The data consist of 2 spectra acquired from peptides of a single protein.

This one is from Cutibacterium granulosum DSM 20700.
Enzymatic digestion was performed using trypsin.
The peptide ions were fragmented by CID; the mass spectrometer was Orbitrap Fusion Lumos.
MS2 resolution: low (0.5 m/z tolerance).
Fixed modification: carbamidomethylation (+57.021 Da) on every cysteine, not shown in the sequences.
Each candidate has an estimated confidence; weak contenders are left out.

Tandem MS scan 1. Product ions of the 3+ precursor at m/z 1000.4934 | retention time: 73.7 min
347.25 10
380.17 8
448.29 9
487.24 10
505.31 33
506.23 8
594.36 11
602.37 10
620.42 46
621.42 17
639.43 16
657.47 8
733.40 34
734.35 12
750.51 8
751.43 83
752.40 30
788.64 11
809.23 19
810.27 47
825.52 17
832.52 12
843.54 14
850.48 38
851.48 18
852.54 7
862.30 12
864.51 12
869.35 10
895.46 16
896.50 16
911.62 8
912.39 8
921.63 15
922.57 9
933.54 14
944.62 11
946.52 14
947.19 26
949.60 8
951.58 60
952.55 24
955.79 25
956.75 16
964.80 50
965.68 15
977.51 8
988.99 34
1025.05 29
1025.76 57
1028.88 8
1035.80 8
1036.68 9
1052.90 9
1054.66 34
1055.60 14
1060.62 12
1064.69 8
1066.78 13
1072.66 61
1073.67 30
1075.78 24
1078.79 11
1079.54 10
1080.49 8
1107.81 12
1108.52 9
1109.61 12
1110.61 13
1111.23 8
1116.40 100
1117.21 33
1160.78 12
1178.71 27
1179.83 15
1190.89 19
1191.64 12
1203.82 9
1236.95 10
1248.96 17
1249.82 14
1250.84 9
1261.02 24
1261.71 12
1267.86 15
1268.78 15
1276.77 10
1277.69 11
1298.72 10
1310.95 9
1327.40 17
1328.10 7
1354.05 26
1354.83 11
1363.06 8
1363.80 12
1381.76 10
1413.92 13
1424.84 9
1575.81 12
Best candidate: LGGTGVATWTQPEGGYFVNLTVMDGTATR [very strong]
Peak assignments: [(347.25, "y3+"), (448.29, "y4+"), (505.31, "y5+"), (620.42, "y6+"), (751.43, "y7+"), (850.48, "y8+"), (951.58, "y9+"), (1064.69, "y10+"), (1178.71, "y11+"), (1277.69, "y12+"), (1424.84, "y13+"), (964.80, "y18++"), (1028.88, "y19++"), (657.47, "b8+"), (843.54, "b9+"), (944.62, "b10+"), (1072.66, "b11+"), (1298.72, "b13+"), (1575.81, "b16+"), (788.64, "b16++"), (862.30, "b17++"), (911.62, "b18++"), (1025.05, "b20++"), (1075.78, "b21++"), (1190.89, "b23++"), (1276.77, "b25++"), (1363.06, "b27++"), (602.37, "y6-H2O+"), (733.40, "y7-H2O+"), (832.52, "y8-H2O+"), (933.54, "y9-H2O+"), (825.52, "b9-H2O+"), (1054.66, "b11-H2O+"), (1066.78, "b21-H2O++"), (1116.40, "b22-H2O++"), (1267.86, "b25-H2O++"), (639.43, "b8-H2O+ or y12++"), (1327.40, "b26++ or y25-H2O++"), (506.23, "y5+ iso1"), (621.42, "y6+ iso1"), (734.35, "y7-H2O+ iso1"), (752.40, "y7+ iso1"), (952.55, "y9+ iso1"), (1073.67, "b11+ iso1"), (1179.83, "y11+ iso1")]

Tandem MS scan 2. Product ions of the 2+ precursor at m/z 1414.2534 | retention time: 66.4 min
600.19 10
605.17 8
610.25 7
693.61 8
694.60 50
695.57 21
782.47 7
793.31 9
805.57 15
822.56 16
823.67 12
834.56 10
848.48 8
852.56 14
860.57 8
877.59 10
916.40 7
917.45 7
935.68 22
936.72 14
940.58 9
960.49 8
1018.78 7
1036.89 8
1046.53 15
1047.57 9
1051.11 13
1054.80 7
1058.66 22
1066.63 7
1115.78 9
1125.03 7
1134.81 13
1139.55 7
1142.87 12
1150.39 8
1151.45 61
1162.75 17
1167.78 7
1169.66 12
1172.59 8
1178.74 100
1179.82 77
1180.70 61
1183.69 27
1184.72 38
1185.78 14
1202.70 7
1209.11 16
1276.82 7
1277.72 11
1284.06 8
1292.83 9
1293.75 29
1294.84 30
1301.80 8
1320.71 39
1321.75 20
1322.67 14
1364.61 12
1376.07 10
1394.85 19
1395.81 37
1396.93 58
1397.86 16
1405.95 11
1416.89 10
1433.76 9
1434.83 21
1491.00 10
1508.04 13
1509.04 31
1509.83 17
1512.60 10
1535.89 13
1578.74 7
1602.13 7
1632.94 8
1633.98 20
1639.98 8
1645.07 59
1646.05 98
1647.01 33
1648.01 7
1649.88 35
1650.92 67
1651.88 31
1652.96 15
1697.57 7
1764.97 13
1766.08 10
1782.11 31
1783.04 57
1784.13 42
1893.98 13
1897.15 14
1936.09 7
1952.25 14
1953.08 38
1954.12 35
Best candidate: ILWDNAYGLHHLTDNEIQPLPVLR [very strong]
Peak assignments: [(694.60, "y6+"), (822.56, "y7+"), (935.68, "y8+"), (1178.74, "y10+"), (1293.75, "y11+"), (1394.85, "y12+"), (1508.04, "y13+"), (1645.07, "y14+"), (1782.11, "y15+"), (1952.25, "y17+"), (1046.53, "b9+"), (1183.69, "b10+"), (1320.71, "b11+"), (1433.76, "b12+"), (1649.88, "b14+"), (805.57, "y7-NH3+"), (1276.82, "y11-NH3+"), (1764.97, "y15-NH3+"), (916.40, "b8-NH3+"), (1632.94, "b14-NH3+"), (848.48, "a7+"), (695.57, "y6+ iso1"), (936.72, "y8+ iso1"), (1047.57, "b9+ iso1"), (1179.82, "y10+ iso1"), (1321.75, "b11+ iso1"), (1766.08, "y15-NH3+ iso1")]

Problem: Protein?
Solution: Aminotransferase (H641_09320, U1GA28).

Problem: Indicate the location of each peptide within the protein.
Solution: ILWDNAYGLHHLTDNEIQPLPVLR (212-235), LGGTGVATWTQPEGGYFVNLTVMDGTATR (330-358).

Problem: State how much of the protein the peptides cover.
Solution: 53 of 423 residues covered (13%).